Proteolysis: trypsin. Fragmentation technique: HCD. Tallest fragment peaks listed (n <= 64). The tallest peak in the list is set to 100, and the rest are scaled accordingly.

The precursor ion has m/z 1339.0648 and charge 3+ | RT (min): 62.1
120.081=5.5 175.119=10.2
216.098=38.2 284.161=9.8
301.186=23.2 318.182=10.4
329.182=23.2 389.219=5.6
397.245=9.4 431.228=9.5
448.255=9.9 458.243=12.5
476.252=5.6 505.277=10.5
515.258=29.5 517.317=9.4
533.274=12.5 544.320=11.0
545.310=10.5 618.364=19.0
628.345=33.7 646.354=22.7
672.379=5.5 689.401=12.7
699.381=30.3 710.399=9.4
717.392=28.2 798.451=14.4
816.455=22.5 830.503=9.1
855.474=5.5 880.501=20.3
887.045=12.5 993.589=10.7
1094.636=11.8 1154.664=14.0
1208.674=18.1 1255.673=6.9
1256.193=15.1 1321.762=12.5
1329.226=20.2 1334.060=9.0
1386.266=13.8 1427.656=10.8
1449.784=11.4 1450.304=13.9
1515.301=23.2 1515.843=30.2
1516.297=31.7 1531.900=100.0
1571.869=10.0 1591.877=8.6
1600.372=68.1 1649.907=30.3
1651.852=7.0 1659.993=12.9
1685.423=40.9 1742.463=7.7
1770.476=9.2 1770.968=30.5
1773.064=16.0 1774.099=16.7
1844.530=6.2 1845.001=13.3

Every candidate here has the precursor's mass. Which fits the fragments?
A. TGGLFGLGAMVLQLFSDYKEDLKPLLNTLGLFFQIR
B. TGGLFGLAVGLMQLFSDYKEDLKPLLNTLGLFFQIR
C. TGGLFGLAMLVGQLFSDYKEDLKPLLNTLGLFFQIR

TGGLFGLAVGLMQLFSDYKEDLKPLLNTLGLFFQIR, option B.

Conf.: 99%
Explained peaks:
ion	m/z
F immonium	120.081
y1	175.119
b3	216.098
a4	301.186
internal-GLF	318.182
b4	329.182
internal-QLF	389.219
a5	448.255
b5-H2O	458.243
b5	476.252
a6	505.277
b6-H2O	515.258
b6	533.274
a7	618.364
b7-H2O	628.345
b7	646.354
a8	689.401
b8-H2O	699.381
y5	710.399
b8	717.392
b9-H2O	798.451
b9	816.455
y14++	830.503
b10-H2O	855.474
y7	880.501
y15++	887.045
y8	993.589
y9	1094.636
y19++	1154.664
y10	1208.674
y21++	1255.673
y11	1321.762
y22++	1329.226
y24++	1449.784
y25++	1515.301
y13	1531.900
y26++	1571.869
y27-NH3++	1591.877
y27++	1600.372
y28++	1649.907
y14	1659.993
y29++	1685.423
y31++	1770.476
y31++ iso1	1770.968
y15	1773.064